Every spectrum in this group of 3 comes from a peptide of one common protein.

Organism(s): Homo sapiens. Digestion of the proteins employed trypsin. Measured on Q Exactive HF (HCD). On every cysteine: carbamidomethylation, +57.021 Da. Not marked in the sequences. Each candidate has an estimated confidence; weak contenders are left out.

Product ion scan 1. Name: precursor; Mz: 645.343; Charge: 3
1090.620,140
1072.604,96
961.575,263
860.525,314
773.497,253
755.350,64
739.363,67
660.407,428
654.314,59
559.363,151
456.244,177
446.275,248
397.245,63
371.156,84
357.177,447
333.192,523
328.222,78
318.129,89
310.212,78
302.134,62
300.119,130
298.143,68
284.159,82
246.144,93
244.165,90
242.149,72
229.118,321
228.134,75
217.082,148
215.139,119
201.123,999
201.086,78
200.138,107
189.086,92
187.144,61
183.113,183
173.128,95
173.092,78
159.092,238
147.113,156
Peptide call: DLQVSETAETSLTLLWK
Assignment confidence: 0.99
Ions assigned: y1+ 147.113, imm(W) 159.092, internal TA 173.092, internal LT-CO 187.144, internal TS 189.086, internal QV-CO 200.138, internal AE 201.086, a2+ 201.123, internal LT 215.139, internal SE 217.082, internal QV 228.134, b2+ 229.118, internal LQ 242.149, internal SET-H2O 300.119, internal ETA 302.134, internal LTL-H2O 310.212, internal SET 318.129, internal LTL 328.222, y2+ 333.192, b3+ 357.177, y3+ 446.275, b4+ 456.244, y4+ 559.363, b6-H2O+ 654.314, y5+ 660.407, b7-H2O+ 755.350, y6+ 773.497, y7+ 860.525, y8+ 961.575, y9-H2O+ 1072.604, y9+ 1090.620

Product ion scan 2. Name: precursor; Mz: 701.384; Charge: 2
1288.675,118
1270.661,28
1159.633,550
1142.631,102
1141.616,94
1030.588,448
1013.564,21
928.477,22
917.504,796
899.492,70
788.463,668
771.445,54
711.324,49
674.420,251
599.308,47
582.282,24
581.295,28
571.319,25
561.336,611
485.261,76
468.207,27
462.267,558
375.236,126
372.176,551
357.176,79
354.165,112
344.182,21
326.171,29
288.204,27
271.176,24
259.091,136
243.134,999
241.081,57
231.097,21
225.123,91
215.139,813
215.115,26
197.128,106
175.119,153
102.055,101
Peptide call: LEELENLVSSLR
Assignment confidence: 0.99
Ions assigned: imm(E) 102.055, y1+ 175.119, a2+ 215.139, b2-H2O+ 225.123, internal EE-CO 231.097, internal EE-H2O 241.081, b2+ 243.134, internal EE 259.091, y2-NH3+ 271.176, y2+ 288.204, a3+ 344.182, b3-H2O+ 354.165, internal LEN 357.176, b3+ 372.176, y3+ 375.236, y4+ 462.267, b4+ 485.261, y5+ 561.336, y10-H2O++ 571.319, y6+ 674.420, b6-NH3+ 711.324, y7+ 788.463, y8-H2O+ 899.492, y8+ 917.504, y9-NH3+ 1013.564, y9+ 1030.588, y10-H2O+ 1141.616, y10+ 1159.633, y11-H2O+ 1270.661, y11+ 1288.675

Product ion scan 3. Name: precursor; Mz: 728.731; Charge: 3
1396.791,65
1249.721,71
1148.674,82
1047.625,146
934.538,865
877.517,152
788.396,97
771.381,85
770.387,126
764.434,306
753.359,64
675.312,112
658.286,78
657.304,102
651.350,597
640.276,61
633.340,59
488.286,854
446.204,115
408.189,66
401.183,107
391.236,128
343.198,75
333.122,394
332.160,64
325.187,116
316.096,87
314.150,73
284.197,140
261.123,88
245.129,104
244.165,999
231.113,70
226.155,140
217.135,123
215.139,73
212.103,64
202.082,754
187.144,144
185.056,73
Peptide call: SNMIQTIFTTIGLLYPFPK
Assignment confidence: 0.99
Ions assigned: b2-NH3+ 185.056, internal TI-CO 187.144, b2+ 202.082, internal TI 215.139, internal MI-CO 217.135, y2-H2O+ 226.155, y2+ 244.165, internal MI 245.129, internal YP 261.123, internal IGL 284.197, b3-NH3+ 316.096, internal IQT-H2O 325.187, b3+ 333.122, internal IQT 343.198, y3+ 391.236, internal YPF 408.189, b4+ 446.204, y4+ 488.286, y5+ 651.350, b6-H2O+ 657.304, b6-NH3+ 658.286, b6+ 675.312, y6+ 764.434, b7-H2O+ 770.387, b7+ 788.396, y7+ 877.517, y8+ 934.538, y9+ 1047.625, y10+ 1148.674, y11+ 1249.721, y12+ 1396.791

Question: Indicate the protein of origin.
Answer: Tenascin (TNC, P24821).